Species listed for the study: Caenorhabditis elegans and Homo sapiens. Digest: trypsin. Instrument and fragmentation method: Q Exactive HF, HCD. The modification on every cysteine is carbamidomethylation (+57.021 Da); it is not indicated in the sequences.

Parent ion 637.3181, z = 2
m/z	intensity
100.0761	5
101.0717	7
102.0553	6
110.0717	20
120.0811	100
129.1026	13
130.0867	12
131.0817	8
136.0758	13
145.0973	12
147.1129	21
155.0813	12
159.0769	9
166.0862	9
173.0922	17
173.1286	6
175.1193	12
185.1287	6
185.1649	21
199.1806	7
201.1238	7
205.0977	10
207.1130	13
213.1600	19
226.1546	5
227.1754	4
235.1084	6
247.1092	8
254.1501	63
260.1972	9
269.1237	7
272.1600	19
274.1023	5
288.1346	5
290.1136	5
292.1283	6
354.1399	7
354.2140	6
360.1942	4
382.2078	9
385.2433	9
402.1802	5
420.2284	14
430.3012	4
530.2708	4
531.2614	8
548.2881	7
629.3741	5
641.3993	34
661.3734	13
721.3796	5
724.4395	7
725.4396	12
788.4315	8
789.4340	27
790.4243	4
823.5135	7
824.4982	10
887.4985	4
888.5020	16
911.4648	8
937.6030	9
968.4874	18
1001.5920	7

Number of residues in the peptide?
Length: 11 residues.

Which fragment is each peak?
101.0717 Imm-Q | 120.0811 Imm-F | 129.1026 y1-H2O | 130.0867 y1-NH3 | 131.0817 a2 | 136.0758 Imm-Y | 147.1129 y1 | 159.0769 b2 | 260.1972 y2 | 288.1346 b3-H2O | 292.1283 int(SFG) | 402.1802 int(LQC) | 420.2284 y3 | 531.2614 y4-NH3 | 548.2881 y4 | 661.3734 y5 | 911.4648 y7 | 968.4874 y8

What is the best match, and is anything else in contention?
ASFGSYLQCIK
P(correct): 99%
Looks chimeric with: ATVLVM[+15.9949]PNGLLK (2+), giving 173.0922 b2 | 272.1600 b3 | 385.2433 b4 | 430.3012 y4 | 641.3993 y6 | 788.4315 y7 | 887.4985 y8